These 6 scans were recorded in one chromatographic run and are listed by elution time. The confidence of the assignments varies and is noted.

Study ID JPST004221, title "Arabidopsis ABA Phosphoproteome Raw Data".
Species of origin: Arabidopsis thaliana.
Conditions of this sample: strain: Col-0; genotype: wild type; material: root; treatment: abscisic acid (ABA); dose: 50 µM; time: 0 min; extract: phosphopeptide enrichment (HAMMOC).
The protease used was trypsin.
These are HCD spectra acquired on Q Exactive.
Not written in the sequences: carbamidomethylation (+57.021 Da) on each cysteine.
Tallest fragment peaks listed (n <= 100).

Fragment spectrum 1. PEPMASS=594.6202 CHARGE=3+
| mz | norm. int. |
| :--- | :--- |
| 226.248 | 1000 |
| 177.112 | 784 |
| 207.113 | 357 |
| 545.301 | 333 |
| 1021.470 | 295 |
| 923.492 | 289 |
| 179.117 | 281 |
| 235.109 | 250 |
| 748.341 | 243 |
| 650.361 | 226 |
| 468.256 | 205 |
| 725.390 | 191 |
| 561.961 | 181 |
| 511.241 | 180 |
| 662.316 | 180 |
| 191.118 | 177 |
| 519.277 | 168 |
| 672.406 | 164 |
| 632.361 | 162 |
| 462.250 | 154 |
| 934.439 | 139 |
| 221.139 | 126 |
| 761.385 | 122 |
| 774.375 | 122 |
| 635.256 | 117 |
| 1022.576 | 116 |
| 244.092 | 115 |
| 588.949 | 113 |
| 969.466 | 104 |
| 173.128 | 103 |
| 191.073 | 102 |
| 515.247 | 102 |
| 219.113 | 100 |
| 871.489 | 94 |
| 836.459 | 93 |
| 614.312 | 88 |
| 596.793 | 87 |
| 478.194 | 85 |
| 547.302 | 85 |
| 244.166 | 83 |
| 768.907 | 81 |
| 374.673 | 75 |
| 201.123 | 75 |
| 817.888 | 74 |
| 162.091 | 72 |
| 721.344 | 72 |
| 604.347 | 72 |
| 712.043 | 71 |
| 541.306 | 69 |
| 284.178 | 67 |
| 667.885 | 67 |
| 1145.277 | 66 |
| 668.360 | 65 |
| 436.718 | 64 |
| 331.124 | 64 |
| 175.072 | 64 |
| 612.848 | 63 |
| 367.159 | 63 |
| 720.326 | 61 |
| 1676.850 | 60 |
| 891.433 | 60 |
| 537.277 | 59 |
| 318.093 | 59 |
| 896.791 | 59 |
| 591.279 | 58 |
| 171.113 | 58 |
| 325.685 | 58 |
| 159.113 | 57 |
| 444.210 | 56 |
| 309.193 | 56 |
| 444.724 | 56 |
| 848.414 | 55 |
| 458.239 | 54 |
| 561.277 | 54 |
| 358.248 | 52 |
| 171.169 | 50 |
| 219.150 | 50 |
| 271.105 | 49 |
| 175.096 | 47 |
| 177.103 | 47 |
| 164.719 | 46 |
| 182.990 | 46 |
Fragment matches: {"y4": 468.256, "y5 +S[+79.9663]": 635.256, "y6 +L": 748.341, "y6++": 374.673, "y8 +SV": 934.439, "y9 +S": 1021.470, "y9++": 511.241, "y14++": 774.375, "y15++ +S": 817.888, "b2 +FS": 235.109, "b4 +DQ": 478.194, "b5 +L": 591.279, "b6 +A": 662.316, "b7 +V": 761.385, "b8 +S": 848.414, "y3-H2O++": 177.103, "y5-H3PO4": 537.277, "y6-H3PO4": 650.361, "y6-H3PO4++": 325.685, "y8-H3PO4": 836.459, "y9-H3PO4": 923.492, "y9-H3PO4++": 462.250, "y10-H3PO4": 1022.576, "y11-H3PO4++": 547.302, "y13-H3PO4++": 667.885, "y14-H3PO4++": 725.390, "y15-H3PO4++": 768.907, "a2": 207.113, "precursor-H3PO4+++": 561.961, "precursor-NH3+++": 588.949, "precursor++": 891.433, "int. AV": 171.113, "int. SS": 175.072, "int. DQ": 244.092, "int. SDQ": 331.124, "int. SDQL": 444.210}
Sequence: FSDQLAVSSVLS[+79.9663]PSHK - strong, 95%

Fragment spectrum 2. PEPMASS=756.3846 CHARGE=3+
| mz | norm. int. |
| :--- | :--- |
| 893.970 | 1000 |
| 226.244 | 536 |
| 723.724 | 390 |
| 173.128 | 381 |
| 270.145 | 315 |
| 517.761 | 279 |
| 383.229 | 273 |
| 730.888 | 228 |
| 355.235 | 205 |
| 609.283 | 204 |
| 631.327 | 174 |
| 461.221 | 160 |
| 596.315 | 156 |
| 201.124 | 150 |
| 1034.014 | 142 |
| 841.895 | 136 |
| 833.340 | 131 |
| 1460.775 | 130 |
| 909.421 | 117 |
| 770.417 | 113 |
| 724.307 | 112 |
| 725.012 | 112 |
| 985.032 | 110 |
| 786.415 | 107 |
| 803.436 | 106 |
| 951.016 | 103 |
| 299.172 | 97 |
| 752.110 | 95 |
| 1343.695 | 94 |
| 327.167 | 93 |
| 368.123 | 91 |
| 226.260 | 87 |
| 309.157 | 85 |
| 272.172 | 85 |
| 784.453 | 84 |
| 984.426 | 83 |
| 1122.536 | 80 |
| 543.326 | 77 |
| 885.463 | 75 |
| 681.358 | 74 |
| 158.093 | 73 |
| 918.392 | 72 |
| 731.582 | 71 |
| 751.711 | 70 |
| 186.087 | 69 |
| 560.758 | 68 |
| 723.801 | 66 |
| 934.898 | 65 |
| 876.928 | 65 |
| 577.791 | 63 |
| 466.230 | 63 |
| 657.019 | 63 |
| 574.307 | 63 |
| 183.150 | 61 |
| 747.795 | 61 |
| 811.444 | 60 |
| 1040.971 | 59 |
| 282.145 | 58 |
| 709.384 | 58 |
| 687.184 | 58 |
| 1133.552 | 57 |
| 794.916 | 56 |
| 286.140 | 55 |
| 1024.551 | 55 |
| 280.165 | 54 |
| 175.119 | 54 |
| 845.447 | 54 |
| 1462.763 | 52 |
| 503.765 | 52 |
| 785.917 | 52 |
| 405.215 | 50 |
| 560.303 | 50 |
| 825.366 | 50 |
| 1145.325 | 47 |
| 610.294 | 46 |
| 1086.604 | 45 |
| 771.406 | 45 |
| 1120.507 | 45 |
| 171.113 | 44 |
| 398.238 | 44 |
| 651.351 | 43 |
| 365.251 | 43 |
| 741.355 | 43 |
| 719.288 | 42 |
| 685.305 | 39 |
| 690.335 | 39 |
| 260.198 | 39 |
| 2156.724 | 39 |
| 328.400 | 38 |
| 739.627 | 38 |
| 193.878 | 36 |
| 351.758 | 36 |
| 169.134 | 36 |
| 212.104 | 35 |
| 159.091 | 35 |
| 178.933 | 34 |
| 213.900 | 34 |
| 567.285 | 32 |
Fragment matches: {"y2 +LK": 260.198, "y7": 784.453, "y10 +SSK": 1086.604, "y13 +PNY": 1460.775, "y13++": 730.888, "y14++ +Q": 794.916, "y15++ +T": 845.447, "y16++ +P": 893.970, "y18++ +S[+79.9663]L": 1034.014, "b2 +SI": 201.124, "b3 +S[+79.9663]": 368.123, "y14-H2O++": 785.917, "y14-NH3++": 786.415, "y16-NH3++": 885.463, "y18-H3PO4++": 985.032, "b3-H3PO4": 270.145, "b4-H3PO4": 383.229, "b7-H3PO4": 709.384, "a2": 173.128, "precursor-H3PO4+++": 723.724, "int. PTQ-H2O": 309.157, "int. PTQ": 327.167, "int. YSSK": 466.230}
Sequence: SIS[+79.9663]LPTQPNYSSKPVQEALK - strong, 90%

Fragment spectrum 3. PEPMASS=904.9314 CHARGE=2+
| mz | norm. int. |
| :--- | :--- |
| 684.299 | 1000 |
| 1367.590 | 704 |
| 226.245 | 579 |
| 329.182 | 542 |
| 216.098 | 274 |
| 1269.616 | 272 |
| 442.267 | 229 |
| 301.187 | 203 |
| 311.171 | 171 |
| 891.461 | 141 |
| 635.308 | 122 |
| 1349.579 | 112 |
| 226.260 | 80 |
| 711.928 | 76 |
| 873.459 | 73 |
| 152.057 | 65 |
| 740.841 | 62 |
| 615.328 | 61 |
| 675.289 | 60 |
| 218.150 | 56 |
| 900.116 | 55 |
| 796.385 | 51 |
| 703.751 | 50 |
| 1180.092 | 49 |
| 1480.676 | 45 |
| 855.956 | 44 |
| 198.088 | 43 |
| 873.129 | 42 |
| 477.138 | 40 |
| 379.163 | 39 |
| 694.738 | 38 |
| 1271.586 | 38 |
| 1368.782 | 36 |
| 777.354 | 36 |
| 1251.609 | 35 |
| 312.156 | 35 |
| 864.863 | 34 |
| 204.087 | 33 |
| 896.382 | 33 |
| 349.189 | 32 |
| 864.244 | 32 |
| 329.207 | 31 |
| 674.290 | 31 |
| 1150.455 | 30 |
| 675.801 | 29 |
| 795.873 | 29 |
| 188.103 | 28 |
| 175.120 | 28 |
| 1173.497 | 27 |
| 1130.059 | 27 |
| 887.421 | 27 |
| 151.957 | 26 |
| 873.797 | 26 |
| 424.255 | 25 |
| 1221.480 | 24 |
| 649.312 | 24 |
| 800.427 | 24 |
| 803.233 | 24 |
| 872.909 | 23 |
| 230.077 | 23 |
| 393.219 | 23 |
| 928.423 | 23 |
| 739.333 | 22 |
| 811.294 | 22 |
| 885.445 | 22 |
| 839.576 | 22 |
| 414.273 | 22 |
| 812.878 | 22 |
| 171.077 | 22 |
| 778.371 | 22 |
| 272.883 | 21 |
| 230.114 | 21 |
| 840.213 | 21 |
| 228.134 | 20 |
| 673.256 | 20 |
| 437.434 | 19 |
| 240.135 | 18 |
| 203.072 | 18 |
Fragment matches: {"y2 +AK": 218.150, "y3 +M": 349.189, "y9": 891.461, "y13": 1367.590, "y13++": 684.299, "y14 +L": 1480.676, "y14++": 740.841, "b2 +NT": 216.098, "b3 +L": 329.182, "b4 +L": 442.267, "y13-H3PO4": 1269.616, "y13-H2O": 1349.579, "y13-H3PO4++": 635.308, "y13-H2O++": 675.289, "b2-H2O": 198.088, "b3-H2O": 311.171, "b3-NH3": 312.156, "b4-H2O": 424.255, "a2": 188.103, "a3": 301.187, "a4": 414.273, "int. PPDS[+79.9663]": 477.138}
Sequence: NTLLPPDS[+79.9663]PGTSSLMAK - strong, 90%

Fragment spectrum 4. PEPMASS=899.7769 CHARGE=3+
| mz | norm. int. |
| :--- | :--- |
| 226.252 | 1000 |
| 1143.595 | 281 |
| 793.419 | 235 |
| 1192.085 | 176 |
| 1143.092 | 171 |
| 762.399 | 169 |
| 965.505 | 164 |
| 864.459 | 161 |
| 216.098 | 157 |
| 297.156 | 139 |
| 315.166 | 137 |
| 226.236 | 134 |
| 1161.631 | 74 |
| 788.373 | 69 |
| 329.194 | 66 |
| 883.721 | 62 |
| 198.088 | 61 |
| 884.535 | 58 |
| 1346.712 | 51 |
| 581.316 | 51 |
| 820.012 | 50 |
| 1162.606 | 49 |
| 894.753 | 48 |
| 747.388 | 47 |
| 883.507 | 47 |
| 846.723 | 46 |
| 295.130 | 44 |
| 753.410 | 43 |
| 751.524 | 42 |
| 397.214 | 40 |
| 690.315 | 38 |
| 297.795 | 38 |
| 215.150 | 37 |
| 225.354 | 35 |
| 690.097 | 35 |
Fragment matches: {"y7": 793.419, "y7++": 397.214, "y8 +A": 864.459, "y9 +T": 965.505, "y11 +PV": 1161.631, "y11++": 581.316, "y24++": 1192.085, "b2 +NT": 216.098, "b3 +V": 315.166, "y24-H3PO4++": 1143.092, "b2-H2O": 198.088, "b3-H2O": 297.156, "y24-H3PO4++ M+1": 1143.595}
Sequence: NTVPPLSSTAVSGSAS[+79.9663]PVTAPVTASYR - very weak, 30%; alternatively NTVPPLSSTAVSGS[+79.9663]ASPVTAPVTASYR - very weak, 10%; alternatively NTVPPLSSTAVS[+79.9663]GSASPVTAPVTASYR - very weak, 10%; alternatively NTVPPLS[+79.9663]STAVSGSASPVTAPVTASYR - very weak, 5%; alternatively other - weak, 45%
The fragments leave the site open.

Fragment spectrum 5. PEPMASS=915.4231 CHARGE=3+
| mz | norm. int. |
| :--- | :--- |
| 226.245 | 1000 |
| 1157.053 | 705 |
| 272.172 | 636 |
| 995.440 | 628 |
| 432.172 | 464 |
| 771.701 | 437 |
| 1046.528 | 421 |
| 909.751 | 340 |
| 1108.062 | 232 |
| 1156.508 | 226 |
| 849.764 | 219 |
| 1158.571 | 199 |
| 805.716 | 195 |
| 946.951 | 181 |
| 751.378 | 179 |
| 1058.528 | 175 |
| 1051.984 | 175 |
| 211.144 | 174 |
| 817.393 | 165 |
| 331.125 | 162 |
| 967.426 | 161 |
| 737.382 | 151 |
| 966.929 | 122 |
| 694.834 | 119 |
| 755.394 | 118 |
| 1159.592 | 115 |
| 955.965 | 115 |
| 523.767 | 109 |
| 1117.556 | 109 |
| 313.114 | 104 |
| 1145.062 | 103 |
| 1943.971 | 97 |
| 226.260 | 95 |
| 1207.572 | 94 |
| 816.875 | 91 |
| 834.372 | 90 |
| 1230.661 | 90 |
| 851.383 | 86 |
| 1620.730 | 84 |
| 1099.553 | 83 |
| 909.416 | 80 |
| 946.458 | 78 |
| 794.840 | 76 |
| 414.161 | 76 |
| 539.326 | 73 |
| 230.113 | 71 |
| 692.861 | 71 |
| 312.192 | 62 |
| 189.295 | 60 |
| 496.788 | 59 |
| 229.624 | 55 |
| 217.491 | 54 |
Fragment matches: {"y2 +PR": 272.172, "y10": 1156.508, "y14++": 816.875, "y17++ +GEN": 966.929, "y18++ +G": 995.440, "y19++ +L": 1051.984, "y21++ +PL": 1157.053, "y22++ +T": 1207.572, "b3 +DSQ": 331.125, "b4 +T": 432.172, "b7 +PLL": 755.394, "y10-H3PO4": 1058.528, "y18-H3PO4++": 946.458, "y21-H3PO4++": 1108.062, "b3-H2O": 313.114, "b4-H2O": 414.161, "b7-H2O": 737.382, "precursor-H2O+++": 909.416, "precursor-NH3+++": 909.751, "int. PL": 211.144, "int. QT": 230.113, "int. TPL": 312.192, "y17++ M+1": 967.426}
Sequence: DSQTPLLGGENPELHPSDFTGVT[+79.9663]PR - moderate, 70%; alternatively DSQTPLLGGENPELHPSDFT[+79.9663]GVTPR - very weak, 15%; alternatively DSQTPLLGGENPELHPS[+79.9663]DFTGVTPR - very weak, 5%
The fragments leave the site open.

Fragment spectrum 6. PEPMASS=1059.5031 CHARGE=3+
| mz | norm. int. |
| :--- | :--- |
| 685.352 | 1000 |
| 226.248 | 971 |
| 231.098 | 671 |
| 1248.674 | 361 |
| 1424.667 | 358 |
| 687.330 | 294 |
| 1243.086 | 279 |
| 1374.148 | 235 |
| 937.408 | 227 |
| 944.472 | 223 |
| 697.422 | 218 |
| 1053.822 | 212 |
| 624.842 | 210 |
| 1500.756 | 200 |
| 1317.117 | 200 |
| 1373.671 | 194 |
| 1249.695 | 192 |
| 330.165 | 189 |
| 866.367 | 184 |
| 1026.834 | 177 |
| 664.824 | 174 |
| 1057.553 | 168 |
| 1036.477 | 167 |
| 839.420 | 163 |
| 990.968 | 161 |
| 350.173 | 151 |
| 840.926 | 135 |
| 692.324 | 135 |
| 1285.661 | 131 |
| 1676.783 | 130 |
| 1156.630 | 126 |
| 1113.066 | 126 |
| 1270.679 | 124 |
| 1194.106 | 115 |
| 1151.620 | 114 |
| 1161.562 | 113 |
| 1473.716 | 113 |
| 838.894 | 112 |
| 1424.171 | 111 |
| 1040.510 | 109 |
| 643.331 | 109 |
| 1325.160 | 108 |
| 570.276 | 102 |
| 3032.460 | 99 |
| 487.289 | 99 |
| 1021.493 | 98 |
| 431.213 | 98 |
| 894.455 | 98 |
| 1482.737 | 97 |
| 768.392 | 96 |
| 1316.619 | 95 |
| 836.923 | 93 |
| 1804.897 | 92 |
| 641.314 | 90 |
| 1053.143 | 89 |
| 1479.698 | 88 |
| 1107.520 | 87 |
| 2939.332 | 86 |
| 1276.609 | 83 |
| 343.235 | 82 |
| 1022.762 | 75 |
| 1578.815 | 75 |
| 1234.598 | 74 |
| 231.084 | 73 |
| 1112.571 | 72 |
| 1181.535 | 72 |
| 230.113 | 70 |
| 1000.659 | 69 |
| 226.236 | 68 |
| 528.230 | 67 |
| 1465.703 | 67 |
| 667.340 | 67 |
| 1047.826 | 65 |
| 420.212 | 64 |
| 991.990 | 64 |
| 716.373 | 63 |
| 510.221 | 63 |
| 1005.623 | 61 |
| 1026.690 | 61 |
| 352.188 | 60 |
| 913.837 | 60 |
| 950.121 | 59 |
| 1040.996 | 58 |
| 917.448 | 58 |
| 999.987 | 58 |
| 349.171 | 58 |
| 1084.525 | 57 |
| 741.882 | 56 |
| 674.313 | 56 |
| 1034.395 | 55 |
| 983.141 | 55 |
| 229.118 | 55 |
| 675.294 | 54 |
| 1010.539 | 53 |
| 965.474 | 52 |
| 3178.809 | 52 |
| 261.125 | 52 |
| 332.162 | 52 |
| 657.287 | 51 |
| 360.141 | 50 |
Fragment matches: {"y3 +PVK": 343.235, "y5 +GS": 487.289, "y7 +PI": 697.422, "y11": 1151.620, "y12 +P": 1248.674, "y12++": 624.842, "y19++": 990.968, "y20++ +V": 1040.510, "y22++ +NQ": 1161.562, "y23++ +Y": 1243.086, "y24++ +F": 1316.619, "y26++ +TN": 1424.171, "y27++ +V": 1473.716, "b2 +TE": 231.098, "b3 +V": 330.165, "b4 +T": 431.213, "b6 +NF": 692.324, "y14-H3PO4++": 716.373, "y22-H3PO4++": 1112.571, "y23-H3PO4++": 1194.106, "b5-NH3": 528.230, "b6-H2O": 674.313, "b6-NH3": 675.294, "precursor-H3PO4+++": 1026.834, "precursor-NH3+++": 1053.822, "y22-H3PO4++ M+1": 1113.066, "y24++ M+1": 1317.117, "y26++ M+1": 1424.667}
Sequence: TEVTNFYNQVGSHVANS[+79.9663]PPGNWPIGSPVK - strong, 95%